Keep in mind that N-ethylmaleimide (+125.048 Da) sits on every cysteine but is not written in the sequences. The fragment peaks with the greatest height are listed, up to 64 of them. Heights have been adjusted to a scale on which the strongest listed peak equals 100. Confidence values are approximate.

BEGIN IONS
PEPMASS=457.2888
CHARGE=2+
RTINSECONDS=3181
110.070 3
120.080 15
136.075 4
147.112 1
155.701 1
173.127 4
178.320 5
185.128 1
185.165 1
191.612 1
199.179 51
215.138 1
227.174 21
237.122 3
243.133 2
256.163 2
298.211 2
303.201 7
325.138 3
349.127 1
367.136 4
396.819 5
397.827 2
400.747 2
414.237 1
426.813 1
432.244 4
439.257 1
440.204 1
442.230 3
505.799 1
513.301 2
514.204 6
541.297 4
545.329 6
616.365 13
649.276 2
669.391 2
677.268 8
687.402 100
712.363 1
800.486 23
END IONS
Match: ILAALEGVK
Confidence: moderate
Other contenders: LLAALEGVK - very low
Mass alone cannot separate the I and L versions.
Precursor neutral mass: 912.563 Da
Identified fragments, taking the likeliest candidate: y1 147.112, LA internal 185.128, a2 199.179, LE-CO internal 215.138, b2 227.174, LE internal 243.133, LAA internal 256.163, b3 298.211, y3 303.201, y8++ 400.747, y4-H2O 414.237, y4 432.244, y5 545.329, y6 616.365, y7-H2O 669.391, y7 687.402, y8 800.486

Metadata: Species in the dataset: Yarrowia lipolytica and Rhodotorula toruloides. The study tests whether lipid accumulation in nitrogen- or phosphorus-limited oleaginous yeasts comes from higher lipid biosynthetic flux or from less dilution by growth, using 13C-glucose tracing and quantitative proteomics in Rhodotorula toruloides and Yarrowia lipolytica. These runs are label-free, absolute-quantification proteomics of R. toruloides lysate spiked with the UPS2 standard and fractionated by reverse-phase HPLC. Sample conditions: strain: IFO0880; material: cells; method: label-free data-dependent acquisition, Orbitrap Fusion Lumos. The digestion used trypsin. Ion dissociation was performed by HCD.